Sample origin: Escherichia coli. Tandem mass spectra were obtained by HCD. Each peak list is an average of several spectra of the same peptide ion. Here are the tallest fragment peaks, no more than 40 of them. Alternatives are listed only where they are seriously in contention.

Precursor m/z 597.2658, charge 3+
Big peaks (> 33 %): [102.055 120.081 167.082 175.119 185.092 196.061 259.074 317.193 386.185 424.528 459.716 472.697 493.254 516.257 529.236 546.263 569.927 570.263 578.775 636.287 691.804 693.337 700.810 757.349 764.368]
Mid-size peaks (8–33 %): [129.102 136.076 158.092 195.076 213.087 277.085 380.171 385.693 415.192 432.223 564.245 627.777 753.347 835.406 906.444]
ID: EM(ox)LEDLVAAAFNDAAR + a potassium ion in place of a proton (+37.956 Da) (site open)
Confidence: very strong
From protein: Nucleoid-associated protein YbaB (ybaB, P0A8B5); Position in protein: 67-82
Peak labels:
- 175.119: y1+
- 317.193: y3+
- 120.081: immonium F
- 546.263: y5+
- 102.055: a1+
- 691.804: y13-H2O++
- 693.337: y6+
- 700.810: y13++
- 757.349: y14++
- 529.236: y5-NH3+
- 764.368: y7+
- 636.287: y12++
- 259.074: b2-H2O+
- 835.406: y8+
- 213.087: b2-CH4SO+
- 627.777: y12-NH3++
- 906.444: y9+
- 432.223: y4+
- 415.192: y4-NH3+
- 277.085: b2+
- 158.092: y1-NH3+